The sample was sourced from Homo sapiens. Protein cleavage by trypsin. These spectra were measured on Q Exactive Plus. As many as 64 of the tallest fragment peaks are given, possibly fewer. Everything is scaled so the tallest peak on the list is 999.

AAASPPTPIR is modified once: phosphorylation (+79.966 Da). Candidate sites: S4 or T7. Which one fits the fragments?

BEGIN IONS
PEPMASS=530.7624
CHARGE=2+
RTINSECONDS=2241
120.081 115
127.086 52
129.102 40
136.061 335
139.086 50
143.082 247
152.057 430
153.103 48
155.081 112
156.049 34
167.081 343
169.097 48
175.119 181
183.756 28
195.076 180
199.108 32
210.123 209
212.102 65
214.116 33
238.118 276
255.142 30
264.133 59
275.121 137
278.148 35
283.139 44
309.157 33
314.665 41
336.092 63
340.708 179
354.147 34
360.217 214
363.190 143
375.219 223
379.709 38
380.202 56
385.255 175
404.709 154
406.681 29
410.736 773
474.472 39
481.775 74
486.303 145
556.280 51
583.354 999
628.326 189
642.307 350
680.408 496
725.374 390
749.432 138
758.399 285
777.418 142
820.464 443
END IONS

Compatible with y6²⁺ at 340.708, y5 at 583.354 and y6 at 680.408: S4. Not compatible: T7. S4 carries the modification: AAAS(ph)PPTPIR.

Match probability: 0.99
Marked peaks: b2 = 143.082; y1 = 175.119; int. PT = 199.108; b3 = 214.116; b4-H3PO4 = 283.139; int. AS(ph)P = 336.092; y6²⁺ = 340.708; y7-H3PO4²⁺ = 375.219; y3 = 385.255; y8-H3PO4²⁺ = 410.736; precursor-H3PO4²⁺ = 481.775; y4 = 486.303; y5 = 583.354; y6 = 680.408; y7-H3PO4 = 749.432; y8-H3PO4 = 820.464